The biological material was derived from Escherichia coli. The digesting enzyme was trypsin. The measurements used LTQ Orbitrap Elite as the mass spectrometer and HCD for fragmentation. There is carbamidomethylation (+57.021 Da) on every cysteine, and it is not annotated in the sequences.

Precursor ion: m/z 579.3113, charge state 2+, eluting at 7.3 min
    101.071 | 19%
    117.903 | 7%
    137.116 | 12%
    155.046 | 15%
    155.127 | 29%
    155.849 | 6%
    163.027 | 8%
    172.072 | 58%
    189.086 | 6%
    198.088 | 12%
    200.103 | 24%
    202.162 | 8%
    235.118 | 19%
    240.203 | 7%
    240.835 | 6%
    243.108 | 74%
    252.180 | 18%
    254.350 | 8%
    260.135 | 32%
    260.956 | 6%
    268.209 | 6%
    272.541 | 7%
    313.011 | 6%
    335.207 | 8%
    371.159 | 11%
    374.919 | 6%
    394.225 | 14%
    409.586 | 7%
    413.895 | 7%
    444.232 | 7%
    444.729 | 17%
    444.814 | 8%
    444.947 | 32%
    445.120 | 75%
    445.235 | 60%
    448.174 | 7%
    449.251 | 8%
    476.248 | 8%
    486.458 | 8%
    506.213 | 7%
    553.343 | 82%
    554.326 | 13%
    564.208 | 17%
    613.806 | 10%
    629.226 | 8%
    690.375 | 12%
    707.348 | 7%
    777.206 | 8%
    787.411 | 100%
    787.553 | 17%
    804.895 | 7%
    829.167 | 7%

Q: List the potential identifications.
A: GNAQPHPSTIK(+8)
Match confidence: 0.99

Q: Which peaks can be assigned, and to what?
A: 553.343 y5, 243.108 b3, 172.072 b2, 155.127 y1, 101.071 Imm-Q, 155.046 b2-NH3, 394.225 y7(2+), 137.116 y1-H2O, 371.159 b4, 449.251 y8-H2O(2+), 268.209 y2

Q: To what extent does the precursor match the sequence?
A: Error in ppm: 0.0 (calculated m/z 579.3113).

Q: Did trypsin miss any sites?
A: There are none.

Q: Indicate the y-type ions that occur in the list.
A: y1, y2, y5 and y7.

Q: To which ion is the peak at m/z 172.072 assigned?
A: The peak at m/z 172.072 is the ion b2, which here means the first 2 residues (GN), charge 1+.